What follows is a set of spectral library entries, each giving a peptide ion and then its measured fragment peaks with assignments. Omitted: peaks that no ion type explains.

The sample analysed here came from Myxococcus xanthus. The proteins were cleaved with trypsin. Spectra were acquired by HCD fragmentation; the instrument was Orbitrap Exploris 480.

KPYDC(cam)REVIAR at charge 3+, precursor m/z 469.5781
| 359.238 | 2 | [y3+]
| 376.150 | 3 | [PYD internal]
| 426.880 | 12 | [y10+++]
| 443.733 | 2 | [y7-NH3++]
| 452.245 | 46 | [y7++]
| 458.305 | 2 | [y4+]
| 463.575 | 4 | [precursor-H2O+++]
| 463.904 | 14 | [precursor-NH3+++]
| 487.218 | 2 | [b4-NH3+]
| 504.246 | 5 | [b4+]
| 509.759 | 5 | [y8++]
| 587.354 | 2 | [y5+]
| 591.291 | 18 | [y9++]
| 630.814 | 1 | [y10-H2O++]
| 631.305 | 5 | [y10-NH3++]
| 639.817 | 100 | [y10++]
Estimated probability: 0.99

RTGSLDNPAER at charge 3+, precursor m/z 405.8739
| 286.150 | 12 | [y2-H2O+]
| 304.162 | 36 | [y2+]
| 375.198 | 77 | [y3+]
| 402.212 | 55 | [b4+]
| 472.251 | 100 | [y4+]
| 487.297 | 14 | [a5+]
| 498.267 | 29 | [b5-NH3+]
| 515.288 | 32 | [b5+]
| 521.258 | 14 | [b10++]
| 586.301 | 20 | [y5+]
| 630.321 | 71 | [b6+]
| 727.341 | 13 | [b7-NH3+]
| 744.365 | 16 | [b7+]
Estimated probability: 0.99